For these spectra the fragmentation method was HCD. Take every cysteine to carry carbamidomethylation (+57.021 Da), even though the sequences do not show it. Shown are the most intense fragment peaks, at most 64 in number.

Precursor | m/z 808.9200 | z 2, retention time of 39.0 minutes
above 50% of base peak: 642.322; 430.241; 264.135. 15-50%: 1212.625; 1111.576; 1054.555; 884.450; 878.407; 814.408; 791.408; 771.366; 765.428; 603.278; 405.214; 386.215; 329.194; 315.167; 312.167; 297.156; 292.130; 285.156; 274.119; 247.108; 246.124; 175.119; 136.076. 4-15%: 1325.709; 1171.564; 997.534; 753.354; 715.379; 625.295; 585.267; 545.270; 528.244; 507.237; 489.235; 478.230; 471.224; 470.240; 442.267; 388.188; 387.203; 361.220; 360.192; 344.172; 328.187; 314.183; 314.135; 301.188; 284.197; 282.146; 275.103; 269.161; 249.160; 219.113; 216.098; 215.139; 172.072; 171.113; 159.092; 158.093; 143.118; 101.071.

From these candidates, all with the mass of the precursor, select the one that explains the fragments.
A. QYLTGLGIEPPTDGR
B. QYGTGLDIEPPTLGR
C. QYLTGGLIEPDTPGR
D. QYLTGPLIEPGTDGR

C, sequence QYLTGGLIEPDTPGR. Ion types: b and y; matched: 11 for A, 5 for B, 14 for C and 7 for D.

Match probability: 0.99
Peaks accounted for:
y4: 430.241
y6: 642.322
a2: 264.135
y11: 1111.576
b2: 292.130
y1: 175.119
b2-H2O: 274.119
y3: 329.194
y12: 1212.625
y8: 884.450
y7: 771.366
b3: 405.214
imm Y: 136.076
y3-NH3: 312.167
b6-NH3: 603.278
y10: 1054.555
int GL: 171.113
int GLI: 284.197
y13: 1325.709
b3-H2O: 387.203
b3-NH3: 388.188
y5-NH3: 528.244
b4-NH3: 489.235
int GL-CO: 143.118
int TGG: 216.098
y9: 997.534
y6-NH3: 625.295
int LT: 215.139
b2-NH3: 275.103
y1-NH3: 158.093
y7-H2O: 753.354
y5: 545.270
b7-H2O: 715.379
int PDT: 314.135
a1: 101.071